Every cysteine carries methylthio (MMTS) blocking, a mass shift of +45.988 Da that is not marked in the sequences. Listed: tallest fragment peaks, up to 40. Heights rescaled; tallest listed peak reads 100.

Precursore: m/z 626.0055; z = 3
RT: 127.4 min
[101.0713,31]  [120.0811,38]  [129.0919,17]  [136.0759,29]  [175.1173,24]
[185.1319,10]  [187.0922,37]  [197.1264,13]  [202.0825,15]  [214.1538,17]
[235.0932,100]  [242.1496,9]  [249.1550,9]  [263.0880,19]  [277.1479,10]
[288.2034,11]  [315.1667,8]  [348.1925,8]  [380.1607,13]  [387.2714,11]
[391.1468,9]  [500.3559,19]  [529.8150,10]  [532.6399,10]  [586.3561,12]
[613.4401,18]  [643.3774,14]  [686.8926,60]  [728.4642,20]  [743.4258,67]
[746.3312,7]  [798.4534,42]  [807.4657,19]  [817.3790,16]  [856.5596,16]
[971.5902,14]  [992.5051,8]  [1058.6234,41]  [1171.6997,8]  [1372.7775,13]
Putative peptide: CLQISNLSDKDILVLR
Estimated probability: 0.99
Matched intensity: 66% | Bond coverage: 14 of 15 | From protein: Dehydrogenase/reductase 7 (DHRS7, A0A8V0Z0D4) | Neutral mass: 1874.995 Da | Order not fixed by the main ion series: C1-L2
Interpreted peaks: 101.0713 = immonium Q | 175.1173 = y1 | 202.0825 = int SN | 214.1538 = int LQ-CO | 235.0932 = a2 | 242.1496 = int LQ | 263.0880 = b2 | 288.2034 = y2 | 315.1667 = int ISN | 387.2714 = y3 | 391.1468 = b3 | 500.3559 = y4 | 529.8150 = y9++ | 586.3561 = y10++ | 613.4401 = y5 | 643.3774 = y11++ | 686.8926 = y12++ | 728.4642 = y6 | 798.4534 = y14-H2O++ | 807.4657 = y14++ | 856.5596 = y7 | 971.5902 = y8 | 1058.6234 = y9 | 1171.6997 = y10 | 1372.7775 = y12

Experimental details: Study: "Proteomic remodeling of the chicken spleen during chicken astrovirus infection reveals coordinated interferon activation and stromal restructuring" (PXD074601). Origin (species): Gallus gallus. The sample: strain: specific-pathogen-free White Leghorn; material: spleen; time: 4 days post-infection. The digest was prepared with trypsin. MS instrument: Q Exactive.